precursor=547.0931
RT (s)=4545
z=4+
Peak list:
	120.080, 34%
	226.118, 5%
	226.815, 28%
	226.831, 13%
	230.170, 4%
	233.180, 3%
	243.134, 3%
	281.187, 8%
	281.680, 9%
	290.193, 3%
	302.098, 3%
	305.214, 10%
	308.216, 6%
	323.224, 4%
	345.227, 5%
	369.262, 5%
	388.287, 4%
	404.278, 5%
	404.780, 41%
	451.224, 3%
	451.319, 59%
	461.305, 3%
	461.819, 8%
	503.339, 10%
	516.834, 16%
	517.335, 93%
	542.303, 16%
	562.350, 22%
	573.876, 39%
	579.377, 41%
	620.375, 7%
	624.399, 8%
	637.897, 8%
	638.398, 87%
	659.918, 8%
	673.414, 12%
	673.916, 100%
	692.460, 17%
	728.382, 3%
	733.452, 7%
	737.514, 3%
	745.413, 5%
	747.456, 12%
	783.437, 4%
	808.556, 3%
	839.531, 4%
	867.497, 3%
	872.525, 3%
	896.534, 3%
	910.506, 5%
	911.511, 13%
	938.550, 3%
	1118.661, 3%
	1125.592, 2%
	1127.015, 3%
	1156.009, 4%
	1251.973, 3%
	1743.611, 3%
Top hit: [TMTpro]-K[TMTpro]APQIEAFLQK[TMTpro] (prob. 99%)
Modified residues: a TMTpro tag on the N-terminus, a TMTpro tag on K1 and a TMTpro tag on K11 | Elemental formula: C83[13C]21H172N18[15N]6O25 | Theoretical neutral mass: 2184.3452 Da | Intensity explained: 70% | Bonds covered: 9 of 10 | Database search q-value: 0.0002 | Measured neutral mass: 2184.343 Da
Fragment matches: 120.080 immonium F; 226.118 internal PQ; 243.134 internal IE; 281.680 y2-NH3++; 290.193 y2++; 305.214 intact tag; 369.262 b1++; 404.780 b2++; 451.319 y1; 517.335 b4++; 562.350 y2-NH3; 573.876 b5++; 579.377 y2; 638.398 b6++; 673.916 b7++; 692.460 y3; 737.514 b1; 747.456 b8++; 808.556 b2; 839.531 y4
Apparently also in the isolation window: [TMTpro]-MLAYQWPGNVR (3+), giving 542.303 y5; 620.375 b3; 728.382 y6; 783.437 b4

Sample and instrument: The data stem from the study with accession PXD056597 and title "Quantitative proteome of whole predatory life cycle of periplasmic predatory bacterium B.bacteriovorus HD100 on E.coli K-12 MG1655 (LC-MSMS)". Organism(s): Bdellovibrio bacteriovorus HD100. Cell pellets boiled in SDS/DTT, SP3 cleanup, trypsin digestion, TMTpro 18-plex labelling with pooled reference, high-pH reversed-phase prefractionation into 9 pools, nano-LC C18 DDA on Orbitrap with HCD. The sample: strain: HD100 and K-12 MG1655; material: cell pellet; genotype: wild type; medium: Ca/HEPES buffer. The protease here was trypsin. Spectra from Orbitrap Fusion Lumos.